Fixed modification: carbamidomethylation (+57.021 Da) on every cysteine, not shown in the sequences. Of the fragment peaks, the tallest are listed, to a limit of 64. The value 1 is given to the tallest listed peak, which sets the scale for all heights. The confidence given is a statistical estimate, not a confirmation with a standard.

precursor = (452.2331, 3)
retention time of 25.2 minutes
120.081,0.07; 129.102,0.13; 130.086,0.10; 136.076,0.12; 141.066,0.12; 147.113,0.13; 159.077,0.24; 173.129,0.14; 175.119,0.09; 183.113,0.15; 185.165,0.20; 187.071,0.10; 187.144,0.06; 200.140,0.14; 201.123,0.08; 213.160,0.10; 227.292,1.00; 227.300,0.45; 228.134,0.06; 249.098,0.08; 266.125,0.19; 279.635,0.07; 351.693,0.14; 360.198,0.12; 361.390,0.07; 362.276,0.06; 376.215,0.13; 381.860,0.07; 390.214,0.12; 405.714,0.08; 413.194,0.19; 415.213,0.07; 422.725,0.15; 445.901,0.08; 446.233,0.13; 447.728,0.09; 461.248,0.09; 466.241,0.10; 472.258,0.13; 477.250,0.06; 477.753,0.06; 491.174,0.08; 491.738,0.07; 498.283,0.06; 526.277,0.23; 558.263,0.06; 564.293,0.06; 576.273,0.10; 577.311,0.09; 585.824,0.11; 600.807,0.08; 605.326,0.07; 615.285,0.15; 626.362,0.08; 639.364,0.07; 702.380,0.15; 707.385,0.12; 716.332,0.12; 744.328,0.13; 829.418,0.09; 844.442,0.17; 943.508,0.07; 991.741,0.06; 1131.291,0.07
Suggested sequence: HQFLLTGD(-18.01)TQGR (favoured) or HQFLLT(-18.01)GDTQGR (outside chance)
Precursor neutral mass: 1353.677 Da
Annotated peaks (top candidate): 120.08: imm(F); 175.12: y(1); 249.10: b(2)-NH3; 266.13: b(2); 279.64: y(5)++; 360.20: y(3); 390.21: b(7)-H2O++; 413.19: b(3); 415.21: y(8)++; 446.23: precursor-H2O+++; 447.73: b(8)++; 461.25: y(4); 498.28: a(4); 526.28: b(4); 558.26: y(5); 600.81: y(11)-NH3++; 615.29: y(6); 639.36: b(5); 716.33: y(7); 829.42: y(8)

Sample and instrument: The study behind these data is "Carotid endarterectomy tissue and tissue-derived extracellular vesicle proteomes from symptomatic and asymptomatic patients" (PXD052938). Taxonomy: Homo sapiens. Proteins were cut into peptides with trypsin. Spectra from Orbitrap Exploris 480, fragmentation method HCD.